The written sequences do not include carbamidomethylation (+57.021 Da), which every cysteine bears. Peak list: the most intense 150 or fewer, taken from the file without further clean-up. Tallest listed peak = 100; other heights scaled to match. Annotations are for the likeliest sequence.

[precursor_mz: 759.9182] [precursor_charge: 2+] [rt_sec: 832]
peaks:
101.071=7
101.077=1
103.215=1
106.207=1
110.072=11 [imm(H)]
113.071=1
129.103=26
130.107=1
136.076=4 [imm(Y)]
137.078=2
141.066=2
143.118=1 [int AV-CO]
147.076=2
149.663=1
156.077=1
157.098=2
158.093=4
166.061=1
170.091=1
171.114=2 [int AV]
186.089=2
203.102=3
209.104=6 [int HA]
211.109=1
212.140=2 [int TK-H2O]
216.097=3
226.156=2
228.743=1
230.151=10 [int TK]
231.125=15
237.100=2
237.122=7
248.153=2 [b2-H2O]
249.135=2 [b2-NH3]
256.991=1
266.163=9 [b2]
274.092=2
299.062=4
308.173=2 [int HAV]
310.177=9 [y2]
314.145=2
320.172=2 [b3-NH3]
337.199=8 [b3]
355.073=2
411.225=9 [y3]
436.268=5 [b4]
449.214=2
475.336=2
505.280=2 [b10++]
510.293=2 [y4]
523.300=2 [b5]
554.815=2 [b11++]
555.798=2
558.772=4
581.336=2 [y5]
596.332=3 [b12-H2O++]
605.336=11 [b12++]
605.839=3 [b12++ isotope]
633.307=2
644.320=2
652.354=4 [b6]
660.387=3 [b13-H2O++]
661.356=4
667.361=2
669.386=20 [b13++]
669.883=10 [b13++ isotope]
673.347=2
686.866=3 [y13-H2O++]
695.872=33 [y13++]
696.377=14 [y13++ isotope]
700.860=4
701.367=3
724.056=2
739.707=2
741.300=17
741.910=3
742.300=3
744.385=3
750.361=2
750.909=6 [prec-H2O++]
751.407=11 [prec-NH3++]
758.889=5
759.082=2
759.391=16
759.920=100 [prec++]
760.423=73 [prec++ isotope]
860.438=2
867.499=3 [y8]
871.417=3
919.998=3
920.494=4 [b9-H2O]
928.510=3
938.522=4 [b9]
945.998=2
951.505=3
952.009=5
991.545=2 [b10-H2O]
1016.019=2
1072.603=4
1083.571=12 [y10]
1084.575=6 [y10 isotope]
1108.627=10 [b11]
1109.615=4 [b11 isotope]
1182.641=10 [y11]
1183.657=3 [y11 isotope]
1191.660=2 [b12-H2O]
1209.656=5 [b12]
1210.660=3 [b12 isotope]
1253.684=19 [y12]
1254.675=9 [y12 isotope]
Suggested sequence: KHAVSEGTKAVTKY
Probability correct: 99%
Mods: none; Molecular formula: C67H111N19O21; Monoisotopic mass: 1517.8202 Da; Error: +1.1 ppm; Intensity explained: 69%; Backbone bonds with an ion: 11 of 13; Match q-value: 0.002; Observed mass: 1517.822 Da; Specificity: one end was not made by the enzyme; Order not shown by the fragments: G7-K9

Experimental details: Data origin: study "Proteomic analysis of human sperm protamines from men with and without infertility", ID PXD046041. Taxon: Homo sapiens. Recorded for this sample: material: sperm; extract: acid-extracted protamines, gel bands of protamine 1 and 2. The protease here was chymotrypsin. The mass spectrometer was Orbitrap Fusion Lumos.